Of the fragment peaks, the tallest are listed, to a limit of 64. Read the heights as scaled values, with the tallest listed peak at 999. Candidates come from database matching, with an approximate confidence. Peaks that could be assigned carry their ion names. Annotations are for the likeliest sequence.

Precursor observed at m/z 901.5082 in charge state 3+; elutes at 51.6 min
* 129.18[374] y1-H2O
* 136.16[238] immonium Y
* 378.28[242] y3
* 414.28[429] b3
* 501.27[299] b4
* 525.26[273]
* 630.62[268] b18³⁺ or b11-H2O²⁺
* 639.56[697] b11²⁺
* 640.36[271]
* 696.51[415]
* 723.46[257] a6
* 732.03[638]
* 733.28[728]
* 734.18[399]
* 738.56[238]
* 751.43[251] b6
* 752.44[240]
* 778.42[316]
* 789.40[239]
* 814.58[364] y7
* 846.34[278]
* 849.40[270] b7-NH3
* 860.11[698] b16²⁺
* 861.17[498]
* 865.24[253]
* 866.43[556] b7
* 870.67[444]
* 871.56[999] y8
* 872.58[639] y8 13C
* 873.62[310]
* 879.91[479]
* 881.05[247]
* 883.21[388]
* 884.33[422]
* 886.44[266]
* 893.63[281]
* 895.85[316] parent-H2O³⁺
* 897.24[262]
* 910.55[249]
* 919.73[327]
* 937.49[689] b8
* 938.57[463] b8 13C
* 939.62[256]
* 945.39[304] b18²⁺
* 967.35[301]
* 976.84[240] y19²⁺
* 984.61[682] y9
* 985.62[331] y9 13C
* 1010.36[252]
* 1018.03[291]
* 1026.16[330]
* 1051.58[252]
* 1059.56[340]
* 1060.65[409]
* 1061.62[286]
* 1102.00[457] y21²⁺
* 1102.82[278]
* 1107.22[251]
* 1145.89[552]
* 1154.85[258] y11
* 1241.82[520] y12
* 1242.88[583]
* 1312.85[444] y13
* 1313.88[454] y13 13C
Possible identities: {"IYHSHIDAPKDIASGLIGPLIICKK": 0.99}
Modified residues: none
Calculated monoisotopic mass: 2701.4989 Da
Explained intensity: 48%
Backbone bonds with an ion: 13 of 24
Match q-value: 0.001
From protein: Ceruloplasmin (CP, P00450)
Position in protein: 178-202
Taxon: Homo sapiens
Precursor neutral mass: 2701.503 Da
Residues the ladder does not order: I1-H3, H5-I6, P9-D11, G15-L16, P19-I22, C23-K25

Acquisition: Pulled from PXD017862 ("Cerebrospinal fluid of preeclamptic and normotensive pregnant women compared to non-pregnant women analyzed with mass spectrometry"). Sample species: Homo sapiens. The study asks whether pregnancy-related proteins in cerebrospinal fluid are associated with preeclampsia. CSF collected at spinal anesthesia from preeclamptic women, normotensive pregnant women and non-pregnant women was compared by label-free proteomics. Conditions of this sample: material: cerebrospinal fluid. The sample was digested using trypsin. For these measurements the instrument was Orbitrap Fusion Lumos and fragmentation was done by HCD. Fragment m/z values are accurate only to about 0.5.